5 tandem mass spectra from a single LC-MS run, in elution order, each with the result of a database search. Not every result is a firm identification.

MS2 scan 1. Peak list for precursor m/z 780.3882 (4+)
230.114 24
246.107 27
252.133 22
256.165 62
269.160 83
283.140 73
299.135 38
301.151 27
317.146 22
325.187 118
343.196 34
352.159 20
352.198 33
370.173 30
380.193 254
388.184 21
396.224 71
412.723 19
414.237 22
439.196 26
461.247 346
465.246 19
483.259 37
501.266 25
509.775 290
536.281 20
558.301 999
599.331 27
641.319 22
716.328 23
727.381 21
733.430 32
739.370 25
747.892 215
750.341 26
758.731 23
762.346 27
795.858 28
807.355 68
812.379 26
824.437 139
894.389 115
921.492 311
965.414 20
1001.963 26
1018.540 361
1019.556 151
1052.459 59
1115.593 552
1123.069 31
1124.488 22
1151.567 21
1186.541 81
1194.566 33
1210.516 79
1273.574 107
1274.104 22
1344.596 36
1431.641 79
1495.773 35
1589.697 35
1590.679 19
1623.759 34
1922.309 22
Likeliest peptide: AIASASASASGPC[Carbamidomethyl]VHQQPPGQPPPPQLSSHR picked at isotope +1 (strong)
Interpreted peaks:
230.114 internal ASA
246.107 internal SAS
252.133 internal PPG
256.165 b3
283.140 internal PGQ
317.146 internal ASAS
325.187 b4-H2O
343.196 b4
380.193 internal QPPG
396.224 b5-H2O
412.723 y7++
414.237 b5
461.247 y8++
483.259 b6-H2O
501.266 b6
509.775 y9++
558.301 y10++
599.331 y5
641.319 b8-H2O
727.381 y6
739.370 y14-NH3++
747.892 y14++
812.379 b17++
824.437 y7
921.492 y8
1001.963 b21++
1018.540 y9
1115.593 y10
1623.759 b17

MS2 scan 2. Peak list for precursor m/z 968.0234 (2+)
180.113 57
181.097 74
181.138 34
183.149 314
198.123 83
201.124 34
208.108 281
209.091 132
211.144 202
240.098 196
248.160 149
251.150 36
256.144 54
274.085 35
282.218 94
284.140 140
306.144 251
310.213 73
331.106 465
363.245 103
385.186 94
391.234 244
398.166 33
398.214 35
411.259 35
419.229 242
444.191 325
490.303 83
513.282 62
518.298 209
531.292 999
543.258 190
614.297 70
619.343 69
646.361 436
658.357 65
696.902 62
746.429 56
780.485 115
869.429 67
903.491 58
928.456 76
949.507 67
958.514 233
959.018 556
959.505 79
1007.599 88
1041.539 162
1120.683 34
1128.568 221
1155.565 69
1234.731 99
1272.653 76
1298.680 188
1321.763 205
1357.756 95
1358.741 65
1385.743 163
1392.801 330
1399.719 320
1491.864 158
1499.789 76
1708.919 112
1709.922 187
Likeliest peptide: QPPLVTGISPNEGIPWTK picked at isotope +1 (strong)
Interpreted peaks:
183.149 internal PL-CO
198.123 a2
201.124 internal VT
208.108 b2-H2O
209.091 b2-NH3
211.144 internal PL
248.160 y2
256.144 internal PW-CO
284.140 internal PW
306.144 b3-NH3
310.213 internal PLV
385.186 internal PWT
398.166 internal PNEG
411.259 internal PLVT
419.229 b4-NH3
513.282 y4-H2O
518.298 b5-NH3
531.292 y4
619.343 b6-NH3
903.491 y17++
958.514 precursor-H2O++
959.018 precursor-H2O++ M+1
1041.539 y9
1128.568 y10
1272.653 b13-H2O
1298.680 y12
1385.743 b14-H2O
1399.719 y13
1708.919 y16
1709.922 y16 M+1

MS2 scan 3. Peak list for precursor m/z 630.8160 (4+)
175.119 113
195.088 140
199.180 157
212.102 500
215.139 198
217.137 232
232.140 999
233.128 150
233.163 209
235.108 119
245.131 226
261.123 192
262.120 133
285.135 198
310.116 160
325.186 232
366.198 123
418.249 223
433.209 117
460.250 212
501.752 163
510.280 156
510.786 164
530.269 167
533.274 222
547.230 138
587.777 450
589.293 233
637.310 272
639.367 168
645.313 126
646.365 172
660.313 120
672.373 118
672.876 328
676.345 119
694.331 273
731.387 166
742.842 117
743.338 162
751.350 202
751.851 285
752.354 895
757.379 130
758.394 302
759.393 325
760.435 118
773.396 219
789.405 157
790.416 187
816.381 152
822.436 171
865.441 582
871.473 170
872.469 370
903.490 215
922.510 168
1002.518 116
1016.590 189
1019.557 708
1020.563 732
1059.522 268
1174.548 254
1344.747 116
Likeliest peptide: VNFHFILFNNVDGHLYELDGR picked at isotope +1 (weak); or VNFHFILFN[Deamidated]NVDGHLYELDGR (very weak)
Interpreted peaks for the leading candidate:
175.119 y1
195.088 internal GH
232.140 y2
262.120 internal NF
285.135 internal FH
310.116 internal DGH
460.250 y4
501.752 y8++
530.269 y9++
587.777 y10++
589.293 y5
637.310 y11++
645.313 b5
694.331 y12++
742.842 y13-NH3++
743.338 y13-NH3++ M+1
751.350 y13++
751.851 y13++ M+1
752.354 y6
758.394 b6
759.393 b6 M+1
816.381 y14-NH3++
865.441 y7
871.473 b7
872.469 b7 M+1
1059.522 y9
1174.548 y10

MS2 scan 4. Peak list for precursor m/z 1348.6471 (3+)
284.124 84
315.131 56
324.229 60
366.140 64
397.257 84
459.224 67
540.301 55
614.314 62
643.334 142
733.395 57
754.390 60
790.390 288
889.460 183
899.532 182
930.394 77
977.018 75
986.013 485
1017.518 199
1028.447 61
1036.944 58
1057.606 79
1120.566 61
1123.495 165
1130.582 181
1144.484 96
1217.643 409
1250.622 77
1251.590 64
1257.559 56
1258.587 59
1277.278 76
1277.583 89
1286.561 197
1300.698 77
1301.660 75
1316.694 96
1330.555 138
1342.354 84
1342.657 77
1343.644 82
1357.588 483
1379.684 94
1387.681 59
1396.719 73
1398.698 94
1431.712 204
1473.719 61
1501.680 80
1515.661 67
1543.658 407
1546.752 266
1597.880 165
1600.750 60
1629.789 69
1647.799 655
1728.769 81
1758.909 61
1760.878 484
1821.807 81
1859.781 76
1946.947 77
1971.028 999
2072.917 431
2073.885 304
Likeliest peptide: VNPSQTHNNMYAWGQESGAPILTDDVSLQVFMDHLK picked at isotope +1 (strong)
Interpreted peaks:
315.131 internal GQE
324.229 internal PIL
397.257 y3
540.301 internal PILTD
643.334 y5
790.390 y6
889.460 y7
977.018 y17-H2O++
986.013 y17++
1017.518 y8
1028.447 b19-NH3++
1036.944 b19++
1123.495 b10
1130.582 y9
1217.643 y10
1250.622 y23++
1286.561 b11
1316.694 y11
1342.657 precursor-NH3+++
1343.644 y24++
1357.588 b12
1431.712 y12
1543.658 b13
1546.752 y13
1629.789 y14-H2O
1647.799 y14
1728.769 b15
1760.878 y15
1971.028 y17
2072.917 b19

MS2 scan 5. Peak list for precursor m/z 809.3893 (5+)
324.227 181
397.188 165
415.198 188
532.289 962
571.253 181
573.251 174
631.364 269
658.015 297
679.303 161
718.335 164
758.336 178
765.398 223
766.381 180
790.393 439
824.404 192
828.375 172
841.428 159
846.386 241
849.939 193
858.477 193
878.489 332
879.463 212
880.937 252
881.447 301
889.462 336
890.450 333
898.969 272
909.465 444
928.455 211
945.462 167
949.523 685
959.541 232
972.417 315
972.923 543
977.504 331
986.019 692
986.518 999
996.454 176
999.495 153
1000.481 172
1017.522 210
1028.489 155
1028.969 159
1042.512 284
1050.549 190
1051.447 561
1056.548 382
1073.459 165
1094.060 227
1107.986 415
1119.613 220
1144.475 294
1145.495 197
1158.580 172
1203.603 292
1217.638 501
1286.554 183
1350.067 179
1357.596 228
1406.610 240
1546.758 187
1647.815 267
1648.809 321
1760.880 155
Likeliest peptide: VNPSQTHNNMYAWGQESGAPILTDDVSLQVFMDHLK (strong)
Interpreted peaks:
324.227 internal PIL
679.303 b12++
790.393 y6
824.404 y14++
889.462 y7
972.923 b17++
977.504 y17-NH3++
986.019 y17++
986.518 y17++ M+1
1017.522 y8
1217.638 y10
1286.554 b11
1357.596 b12
1546.758 y13
1647.815 y14
1648.809 y14 M+1
1760.880 y15

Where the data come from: Derived from Homo sapiens. The proteins were cleaved with trypsin. The fragmentation method was HCD.